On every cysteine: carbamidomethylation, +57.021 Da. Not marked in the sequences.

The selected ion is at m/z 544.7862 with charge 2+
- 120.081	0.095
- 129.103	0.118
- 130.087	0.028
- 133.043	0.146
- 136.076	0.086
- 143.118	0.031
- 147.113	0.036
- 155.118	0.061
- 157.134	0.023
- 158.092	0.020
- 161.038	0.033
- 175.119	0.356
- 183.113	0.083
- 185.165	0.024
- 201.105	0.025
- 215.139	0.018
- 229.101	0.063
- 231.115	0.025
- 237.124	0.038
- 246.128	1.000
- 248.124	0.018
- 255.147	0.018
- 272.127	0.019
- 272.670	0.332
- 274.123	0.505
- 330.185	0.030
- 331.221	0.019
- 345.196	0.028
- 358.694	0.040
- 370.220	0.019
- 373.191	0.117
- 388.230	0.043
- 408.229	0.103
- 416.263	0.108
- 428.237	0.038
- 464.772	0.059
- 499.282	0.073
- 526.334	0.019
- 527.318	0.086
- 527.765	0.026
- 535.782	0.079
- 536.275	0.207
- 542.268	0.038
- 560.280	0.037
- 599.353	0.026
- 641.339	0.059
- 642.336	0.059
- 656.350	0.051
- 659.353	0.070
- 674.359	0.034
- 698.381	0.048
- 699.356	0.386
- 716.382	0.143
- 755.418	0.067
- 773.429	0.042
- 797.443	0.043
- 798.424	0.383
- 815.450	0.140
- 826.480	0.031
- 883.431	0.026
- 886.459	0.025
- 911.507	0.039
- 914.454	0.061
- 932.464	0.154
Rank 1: CLVGDVNRR, probability 0.99
Formula: C43H77N17O14S
Error: +2.0 ppm
Explained intensity: 70%
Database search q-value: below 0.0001
Protein: NADH:ubiquinone oxidoreductase, NADH-binding (51 kD) subunit (Ferpe_1116, H9UCH4)
Residues: 345-353
Measured neutral mass: 1087.558 Da
Ion assignments:
133.043 → a1
158.092 → y1-NH3
175.119 → y1
246.128 → a2
272.127 → internal VGD
272.670 → y4²⁺
274.123 → b2
330.185 → y5²⁺
331.221 → y2
345.196 → a3
358.694 → y6²⁺
370.220 → internal VNR
373.191 → b3
408.229 → y7²⁺
428.237 → y3-NH3
464.772 → y8²⁺
535.782 → parent-H2O²⁺
536.275 → parent-NH3²⁺
642.336 → y5-NH3
699.356 → y6-NH3
716.382 → y6
797.443 → y7-H2O
798.424 → y7-NH3
815.450 → y7
886.459 → a8
911.507 → y8-NH3
914.454 → b8

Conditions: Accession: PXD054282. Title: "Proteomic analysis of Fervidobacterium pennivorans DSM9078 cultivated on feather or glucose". The sample was taken from Fervidobacterium pennivorans DSM 9078. The sample: strain: DSM 9078; genome: CP003260. Enzyme used for proteolysis: trypsin. Spectra from Orbitrap Exploris 480.